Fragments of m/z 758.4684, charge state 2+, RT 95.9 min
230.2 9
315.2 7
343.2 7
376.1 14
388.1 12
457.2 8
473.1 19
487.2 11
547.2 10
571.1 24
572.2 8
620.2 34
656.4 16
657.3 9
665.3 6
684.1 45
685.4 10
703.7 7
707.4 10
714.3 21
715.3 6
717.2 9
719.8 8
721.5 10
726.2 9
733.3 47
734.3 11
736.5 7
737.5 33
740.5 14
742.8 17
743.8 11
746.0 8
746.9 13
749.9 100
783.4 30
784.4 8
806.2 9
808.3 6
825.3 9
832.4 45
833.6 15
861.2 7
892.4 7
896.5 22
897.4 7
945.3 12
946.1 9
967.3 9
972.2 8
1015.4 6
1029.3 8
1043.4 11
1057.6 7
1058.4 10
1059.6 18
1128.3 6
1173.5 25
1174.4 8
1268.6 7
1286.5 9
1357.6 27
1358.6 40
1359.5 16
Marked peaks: 733.3 y4; 832.4 y5; 684.1 b4; 620.2 y3; 783.4 b5; 1173.5 y8; 571.1 b3; 896.5 b6; 473.1 y2; 1059.6 y7; 833.6 y5 iso1; 376.1 y1; 734.3 y4 iso1; 1043.4 b7; 1174.4 y8 iso1; 457.2 b2; 572.2 b3 iso1; 784.4 b5 iso1; 897.4 b6 iso1; 343.2 b1; 315.2 a1
Proposed sequence: [TMT6plex]-LNNLVLFD[Dehydrated]K[TMT6plex]
Match confidence: 90%
Calculated monoisotopic mass: 1514.9226 Da | Backbone bonds with an ion: 8 of 8 | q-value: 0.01 | Protein's organism: Homo sapiens | Neutral mass: 1514.922 Da

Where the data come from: Species: Homo sapiens. Conditions of this sample: strain: WM3918; material: melanoma cells; genotype: CRKL overexpression; extract: anti-V5 immunoprecipitation; multiplexed groups: V5-tagged CRKL bait (6 replicates) and untagged CRKL control (5 replicates). Cleaved with trypsin. The instrument was Orbitrap Fusion Lumos, and the fragmentation method was CID. Low-resolution MS/MS; allow 0.5 m/z on fragment masses.